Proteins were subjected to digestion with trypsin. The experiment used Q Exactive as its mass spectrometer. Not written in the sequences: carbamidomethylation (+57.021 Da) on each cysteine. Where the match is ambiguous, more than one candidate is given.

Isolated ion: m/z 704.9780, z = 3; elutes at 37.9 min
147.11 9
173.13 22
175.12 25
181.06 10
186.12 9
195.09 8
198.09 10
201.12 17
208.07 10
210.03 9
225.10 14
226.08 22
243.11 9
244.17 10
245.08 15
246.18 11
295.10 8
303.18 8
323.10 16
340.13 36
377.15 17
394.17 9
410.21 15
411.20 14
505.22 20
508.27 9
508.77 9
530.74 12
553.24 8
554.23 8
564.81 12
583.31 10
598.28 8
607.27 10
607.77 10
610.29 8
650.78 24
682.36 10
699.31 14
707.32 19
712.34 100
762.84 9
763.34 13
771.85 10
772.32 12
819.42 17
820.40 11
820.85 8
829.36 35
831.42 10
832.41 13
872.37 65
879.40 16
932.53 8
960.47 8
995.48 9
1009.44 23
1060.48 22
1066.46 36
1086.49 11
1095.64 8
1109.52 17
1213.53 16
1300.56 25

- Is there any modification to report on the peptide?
  No, nothing to report.

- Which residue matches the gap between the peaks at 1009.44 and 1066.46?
  Observed 57.02, residue mass 57.02, matched to glycine (G).

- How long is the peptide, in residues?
  17 residues.

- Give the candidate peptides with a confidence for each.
  QNNVDELSFGHCPYNYR [0.99]

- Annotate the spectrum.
  y1 +R = 175.12 | y5 = 712.34 | y6 +C = 872.37 | y7 +H = 1009.44 | y7^2 = 505.22 | y8 +G = 1066.46 | y9 +F = 1213.53 | y9^2 = 607.27 | y10 +S = 1300.56 | y10^2 = 650.78 | y11^2 +L = 707.32 | y12^2 +E = 771.85 | y13^2 +D = 829.36 | b2 +QN = 243.11 | y12-H2O^2 = 762.84 | y12-NH3^2 = 763.34 | y13-NH3^2 = 820.85 | b2-H2O = 225.10 | b2-NH3 = 226.08 | b3-NH3 = 340.13 | b5-H2O = 553.24 | b10-H2O = 1086.49 | parent-NH3^3 = 699.31 | int LS-CO = 173.13 | int GH = 195.09 | int LS = 201.12 | int DE = 245.08 | y9^2 13C = 607.77

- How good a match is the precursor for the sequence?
  Theoretical m/z 704.9779; mass error +0.1 ppm.

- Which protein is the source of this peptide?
  L-type lectin-like domain-containing protein (FUG_LOCUS477617, A0A2H3H0E8, Gibberella zeae), residues 158 to 174.

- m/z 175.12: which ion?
  The signal at m/z 175.12 corresponds to y1, namely the last residue (R), charge 1+.

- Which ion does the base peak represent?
  m/z 712.34 corresponds to y5, i.e. the last 5 residues (PYNYR), charge 1+.